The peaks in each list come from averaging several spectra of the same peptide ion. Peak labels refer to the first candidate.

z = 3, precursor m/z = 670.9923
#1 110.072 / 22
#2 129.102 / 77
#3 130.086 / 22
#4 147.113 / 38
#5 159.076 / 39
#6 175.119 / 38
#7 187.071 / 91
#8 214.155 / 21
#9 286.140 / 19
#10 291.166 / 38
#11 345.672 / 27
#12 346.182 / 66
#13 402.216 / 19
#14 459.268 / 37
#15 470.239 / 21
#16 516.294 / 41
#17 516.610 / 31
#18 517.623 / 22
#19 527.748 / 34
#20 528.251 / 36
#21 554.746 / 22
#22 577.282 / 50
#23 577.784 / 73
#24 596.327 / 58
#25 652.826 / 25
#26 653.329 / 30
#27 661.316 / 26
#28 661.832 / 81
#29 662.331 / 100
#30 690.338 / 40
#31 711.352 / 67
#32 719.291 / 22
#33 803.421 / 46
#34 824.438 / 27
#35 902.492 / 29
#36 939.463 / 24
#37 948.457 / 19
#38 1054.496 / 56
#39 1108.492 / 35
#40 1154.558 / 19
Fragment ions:
129.102 y1-H2O
516.294 b4
147.113 y1
291.166 y3
1108.492 y10
554.746 y10++
130.086 y1-NH3
948.457 y9
Candidate: RVPYM[Carboxy]LVC[Carbamidomethyl]GDKEVESGK
Estimated confidence: 90%
PTMs: carboxylation on M5 and carbamidomethylation on C8 | Formula: C85H139N23O29S2 | Cleavages seen: 5 of 16 | From protein: Threonine--tRNA ligase (thrS, P0A8M3) | Protein positions: 589-605

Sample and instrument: Taxon: Escherichia coli. The peptide ions were fragmented by HCD.